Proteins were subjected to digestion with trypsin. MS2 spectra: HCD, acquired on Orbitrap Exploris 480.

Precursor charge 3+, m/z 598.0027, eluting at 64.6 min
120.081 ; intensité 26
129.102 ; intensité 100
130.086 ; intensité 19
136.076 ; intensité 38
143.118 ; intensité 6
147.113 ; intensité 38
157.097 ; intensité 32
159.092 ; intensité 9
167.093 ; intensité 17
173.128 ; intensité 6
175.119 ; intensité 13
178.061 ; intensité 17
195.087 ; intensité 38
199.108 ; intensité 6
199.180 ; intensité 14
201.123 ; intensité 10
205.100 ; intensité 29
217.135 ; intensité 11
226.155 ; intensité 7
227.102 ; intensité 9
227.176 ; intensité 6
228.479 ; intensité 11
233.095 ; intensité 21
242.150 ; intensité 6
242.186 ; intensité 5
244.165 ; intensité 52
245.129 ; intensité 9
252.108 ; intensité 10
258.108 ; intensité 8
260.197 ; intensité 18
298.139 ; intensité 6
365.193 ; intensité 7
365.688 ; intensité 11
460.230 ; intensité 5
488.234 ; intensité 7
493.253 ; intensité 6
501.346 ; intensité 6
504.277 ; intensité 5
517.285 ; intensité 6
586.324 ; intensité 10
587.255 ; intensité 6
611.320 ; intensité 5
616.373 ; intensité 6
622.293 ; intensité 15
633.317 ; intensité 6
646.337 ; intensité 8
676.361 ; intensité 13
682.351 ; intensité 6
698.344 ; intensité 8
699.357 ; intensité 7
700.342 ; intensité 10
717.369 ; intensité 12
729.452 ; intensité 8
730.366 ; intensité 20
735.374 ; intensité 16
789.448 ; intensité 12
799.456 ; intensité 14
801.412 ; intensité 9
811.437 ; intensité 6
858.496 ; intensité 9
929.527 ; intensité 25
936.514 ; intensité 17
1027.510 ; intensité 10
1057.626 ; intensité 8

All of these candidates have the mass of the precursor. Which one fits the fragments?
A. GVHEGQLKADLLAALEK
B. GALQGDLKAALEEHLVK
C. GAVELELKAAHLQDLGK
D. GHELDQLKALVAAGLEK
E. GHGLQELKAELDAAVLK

E
The matched b and y ions number 2 for A, 3 for B, 1 for C, 3 for D and 17 for E.

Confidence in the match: 0.99
Fragment matches: y1-H2O 129.102 | y1-NH3 130.086 | y1 147.113 | a2 167.093 | b2 195.087 | internal AAV 242.150 | y2-H2O 242.186 | b3 252.108 | internal DAA 258.108 | y2 260.197 | b4 365.193 | b5 493.253 | y5 501.346 | y6 616.373 | b6 622.293 | b12^2 646.337 | b14^2 717.369 | y7 729.452 | b7 735.374 | y15^2 799.456 | y8 858.496 | y9 929.527 | y10 1057.626